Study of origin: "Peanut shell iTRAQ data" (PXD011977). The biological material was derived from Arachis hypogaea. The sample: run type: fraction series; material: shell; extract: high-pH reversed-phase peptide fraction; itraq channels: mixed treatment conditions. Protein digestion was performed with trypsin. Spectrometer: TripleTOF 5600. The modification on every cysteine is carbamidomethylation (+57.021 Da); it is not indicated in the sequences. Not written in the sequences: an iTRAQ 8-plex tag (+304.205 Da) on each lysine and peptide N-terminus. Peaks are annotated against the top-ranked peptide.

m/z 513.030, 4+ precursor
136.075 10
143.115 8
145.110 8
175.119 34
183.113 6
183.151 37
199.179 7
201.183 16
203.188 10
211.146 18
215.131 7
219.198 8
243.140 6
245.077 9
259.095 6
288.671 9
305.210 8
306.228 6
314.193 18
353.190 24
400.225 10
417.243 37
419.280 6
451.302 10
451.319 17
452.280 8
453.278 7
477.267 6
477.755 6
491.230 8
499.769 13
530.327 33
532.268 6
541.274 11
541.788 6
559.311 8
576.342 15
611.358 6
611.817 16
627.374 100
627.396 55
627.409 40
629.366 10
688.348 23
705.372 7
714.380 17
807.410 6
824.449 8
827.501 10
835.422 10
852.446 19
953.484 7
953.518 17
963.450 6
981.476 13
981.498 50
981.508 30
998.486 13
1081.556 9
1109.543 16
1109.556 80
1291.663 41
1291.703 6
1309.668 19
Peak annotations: y1 175.119, DE internal 245.077, b2^2+ 288.671, cleaved tag 305.210, y5^2+ 314.193, b3^2+ 353.190, y3-NH3 400.225, y3 417.243, y4 530.327, b2-NH3 559.311, b2 576.342, b7^2+ 611.817, y5 627.374, b3-NH3 688.348, b3 705.372, a4 824.449, y7 827.501, b4-NH3 835.422, b4 852.446, b5 981.498, a6 1081.556, b6 1109.556, b8-H2O 1291.663, b8 1309.668
Likeliest peptide: RDEFEQLSLPILER
Posterior probability: 0.99
Also possible: -
PTMs: only the fixed ones
Elemental formula: C84[13C]7H149N24[15N]O28
Calculated mass: 2048.1209 Da
Bond coverage: 11 of 13
Precursor neutral mass: 2048.091 Da
Stretches of unproven order: R1-D2, L12-E13